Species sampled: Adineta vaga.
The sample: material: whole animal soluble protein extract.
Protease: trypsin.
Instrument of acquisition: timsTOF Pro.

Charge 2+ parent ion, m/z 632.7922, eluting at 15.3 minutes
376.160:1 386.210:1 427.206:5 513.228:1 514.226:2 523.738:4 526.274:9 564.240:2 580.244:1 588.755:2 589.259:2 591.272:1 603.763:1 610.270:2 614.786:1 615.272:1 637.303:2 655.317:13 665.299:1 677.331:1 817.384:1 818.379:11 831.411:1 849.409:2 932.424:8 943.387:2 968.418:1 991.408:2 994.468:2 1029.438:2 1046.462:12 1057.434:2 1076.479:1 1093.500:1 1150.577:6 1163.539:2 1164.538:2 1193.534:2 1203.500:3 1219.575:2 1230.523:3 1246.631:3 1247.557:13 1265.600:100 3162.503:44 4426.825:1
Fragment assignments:
ion	m/z
y3 +HDR	427.21
y4 +V	526.27
y5 +E	655.32
y6 +Y	818.38
y7 +N	932.42
y8 +N	1046.46
y8++	523.74
y9 +F	1193.53
y5-H2O	637.30
y8-NH3	1029.44
y9-NH3++	588.76
int(FNN)	376.16
y9-NH3++ isotope	589.26
Proposed sequence: AFNNYEVHDR
Match confidence: 99%
Other contenders: none in contention
Mods: none; Calculated mass: 1263.5632 Da; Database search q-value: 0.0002; From protein: GOLD domain-containing protein (EDS130_LOCUS14036, A0A814LT51); Protein positions: 174-183; Precursor neutral mass: 1263.570 Da; Order not shown by the fragments: H8-R10